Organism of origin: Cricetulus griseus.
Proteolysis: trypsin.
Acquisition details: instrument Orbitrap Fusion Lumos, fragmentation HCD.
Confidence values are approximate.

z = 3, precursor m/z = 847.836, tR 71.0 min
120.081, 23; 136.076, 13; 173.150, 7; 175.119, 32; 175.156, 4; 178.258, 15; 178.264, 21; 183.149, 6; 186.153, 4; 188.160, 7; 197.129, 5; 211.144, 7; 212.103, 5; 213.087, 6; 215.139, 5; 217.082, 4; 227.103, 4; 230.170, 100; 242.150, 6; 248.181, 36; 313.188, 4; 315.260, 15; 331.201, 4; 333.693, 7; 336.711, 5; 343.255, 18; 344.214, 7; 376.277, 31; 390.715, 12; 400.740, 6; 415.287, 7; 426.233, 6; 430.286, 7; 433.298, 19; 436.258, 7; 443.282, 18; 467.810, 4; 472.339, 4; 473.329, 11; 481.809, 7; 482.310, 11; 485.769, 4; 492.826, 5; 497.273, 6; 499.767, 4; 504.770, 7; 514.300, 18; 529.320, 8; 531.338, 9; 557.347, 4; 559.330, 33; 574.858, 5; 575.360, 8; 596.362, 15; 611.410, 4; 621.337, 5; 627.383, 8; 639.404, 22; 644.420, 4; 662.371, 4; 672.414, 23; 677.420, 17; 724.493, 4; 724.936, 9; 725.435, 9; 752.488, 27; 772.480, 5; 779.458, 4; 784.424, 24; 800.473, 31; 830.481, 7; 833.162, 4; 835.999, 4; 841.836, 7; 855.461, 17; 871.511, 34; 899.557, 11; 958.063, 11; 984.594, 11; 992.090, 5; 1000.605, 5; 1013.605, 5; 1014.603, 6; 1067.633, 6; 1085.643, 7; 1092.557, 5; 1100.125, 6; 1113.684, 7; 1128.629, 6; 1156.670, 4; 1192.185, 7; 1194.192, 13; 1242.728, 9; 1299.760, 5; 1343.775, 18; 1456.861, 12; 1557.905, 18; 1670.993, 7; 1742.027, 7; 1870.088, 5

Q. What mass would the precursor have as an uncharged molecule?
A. 2540.486 Da = 3 × (m/z − 1.00728).

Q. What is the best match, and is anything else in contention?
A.
#1 [TMT6plex]-LSEIQALTLTEEK[TMT6plex]LPLER (prob. 0.99)

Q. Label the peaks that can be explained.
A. 175.119 y1; 514.300 y4; 627.383 y5; 492.826 y6²⁺; 1113.684 y7; 557.347 y7²⁺; 1242.728 y8; 1343.775 y9; 1456.861 y10; 1557.905 y11; 779.458 y11²⁺; 1670.993 y12; 835.999 y12²⁺; 1742.027 y13; 1870.088 y14; 992.090 y15²⁺; 1100.125 y17²⁺; 343.255 b1; 430.286 b2; 559.330 b3; 672.414 b4; 800.473 b5; 871.511 b6; 984.594 b7; 1085.643 b8; 958.063 b13²⁺; 1014.603 b14²⁺; 497.273 y4-NH3; 1067.633 b8-H2O; 315.260 a1; 531.338 a3; 644.420 a4; 772.480 a5; 841.836 precursor-H2O³⁺; 313.188 internal-IQA; 230.170 whole tag

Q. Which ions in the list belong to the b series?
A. b1, b2, b3, b4, b5, b6, b7, b8, b13 and b14.

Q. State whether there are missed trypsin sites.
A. 1 (after K13).

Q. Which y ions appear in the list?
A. y1, y4, y5, y6, y7, y8, y9, y10, y11, y12, y13, y14, y15 and y17.

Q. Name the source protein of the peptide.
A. Protein arginine methyltransferase NDUFAF7 (Ndufaf7, A0A9J7GFV5), residues 180 to 197.